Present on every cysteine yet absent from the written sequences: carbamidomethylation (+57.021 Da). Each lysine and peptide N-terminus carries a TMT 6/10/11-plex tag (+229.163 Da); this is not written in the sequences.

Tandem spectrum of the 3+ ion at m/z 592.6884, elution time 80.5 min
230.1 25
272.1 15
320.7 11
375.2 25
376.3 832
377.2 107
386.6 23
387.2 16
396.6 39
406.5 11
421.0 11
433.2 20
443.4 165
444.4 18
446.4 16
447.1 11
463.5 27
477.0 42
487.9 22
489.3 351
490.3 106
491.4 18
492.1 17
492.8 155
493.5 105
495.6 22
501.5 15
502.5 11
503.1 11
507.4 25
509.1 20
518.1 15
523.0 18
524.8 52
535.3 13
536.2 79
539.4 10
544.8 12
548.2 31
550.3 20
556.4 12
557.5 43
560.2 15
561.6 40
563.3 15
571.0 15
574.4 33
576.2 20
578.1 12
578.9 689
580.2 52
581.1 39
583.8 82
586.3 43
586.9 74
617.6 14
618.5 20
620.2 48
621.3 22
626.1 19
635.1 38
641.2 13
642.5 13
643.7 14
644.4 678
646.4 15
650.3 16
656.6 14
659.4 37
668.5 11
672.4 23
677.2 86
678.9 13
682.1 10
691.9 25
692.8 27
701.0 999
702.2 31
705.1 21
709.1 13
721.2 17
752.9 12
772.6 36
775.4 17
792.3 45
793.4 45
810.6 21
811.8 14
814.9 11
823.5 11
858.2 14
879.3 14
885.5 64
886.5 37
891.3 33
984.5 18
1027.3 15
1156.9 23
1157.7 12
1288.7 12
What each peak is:
701.0 → b11++
376.3 → y1+
578.9 → b9++
644.4 → b10++
489.3 → y2+
443.4 → b6++
492.8 → b7++
377.2 → y1+ 13C
490.3 → y2+ 13C
677.2 → y4+
885.5 → b6+
620.2 → y3+
792.3 → y5+
396.6 → y5++
886.5 → b6+ 13C
691.9 → b11-H2O++
621.3 → y3+ 13C
Likeliest peptide: PANFLIVDGMLK
Conf.: 99%
PTMs: only the fixed ones
Elemental formula: C77[13C]8H140N16[15N]2O20S
Calculated mass: 1775.0421 Da
Error: +0.7 ppm
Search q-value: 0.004
From protein: Dual specificity protein kinase TTK (TTK, P33981)
Residues: 650-661
Species: Homo sapiens
Order not fixed by the main ion series: P1-I6

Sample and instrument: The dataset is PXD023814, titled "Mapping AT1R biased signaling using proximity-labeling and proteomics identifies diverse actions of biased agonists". The sample under study is from Homo sapiens. Sample details: material: cells (streptavidin-enriched proximity-labeled proteins); genotype: doxycycline-inducible AT1R-APEX overexpression; extract: biotin-streptavidin enrichment; method: TMT multiplexed labeling, Orbitrap. Digestion of the proteins employed trypsin. Frag. method: CID. Fragment m/z values are accurate only to about 0.5.